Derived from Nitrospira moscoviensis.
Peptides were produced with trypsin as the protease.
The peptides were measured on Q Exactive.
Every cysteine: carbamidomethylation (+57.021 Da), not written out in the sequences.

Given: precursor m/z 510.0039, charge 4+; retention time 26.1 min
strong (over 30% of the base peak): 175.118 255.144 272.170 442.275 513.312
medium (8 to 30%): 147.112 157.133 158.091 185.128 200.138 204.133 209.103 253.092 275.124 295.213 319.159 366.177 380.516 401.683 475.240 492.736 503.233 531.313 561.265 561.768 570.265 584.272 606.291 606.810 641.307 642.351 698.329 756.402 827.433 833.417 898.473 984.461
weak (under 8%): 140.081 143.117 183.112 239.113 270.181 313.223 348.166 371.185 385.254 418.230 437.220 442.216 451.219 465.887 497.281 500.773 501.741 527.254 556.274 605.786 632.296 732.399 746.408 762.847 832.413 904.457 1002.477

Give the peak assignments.
175.118,y1
272.170,y2
385.254,y3
442.275,y4
513.312,y5
642.351,y6
756.402,y7
827.433,y8
898.473,y9
366.177,b3
503.233,b4
401.683,b7++
451.219,b8++
1002.477,b9
501.741,b9++
570.265,b10++
380.516,b10+++
605.786,b11++
641.307,b12++
698.329,b13++
465.887,b13+++
762.847,b14++
158.091,y1-NH3
255.144,y2-NH3
348.166,b3-H2O
442.216,b8-H2O++
984.461,b9-H2O
492.736,b9-H2O++
561.265,b10-H2O++
632.296,b12-H2O++
475.240,a4
209.103,int HA
239.113,int TH
253.092,int DH
275.124,int HH
561.768,b10-H2O++ isotope
606.291,b11++ isotope

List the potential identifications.
LDHHQGNVTHAANEAGLPR, probability 99%

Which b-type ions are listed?
b3, b4, b7, b8, b9, b10, b11, b12, b13 and b14.

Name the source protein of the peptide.
Sigma54 dependent transcriptional regulator (NITMOv2_4539, A0A0K2GIZ2), residues 437 to 455.

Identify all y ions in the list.
y1, y2, y3, y4, y5, y6, y7, y8 and y9.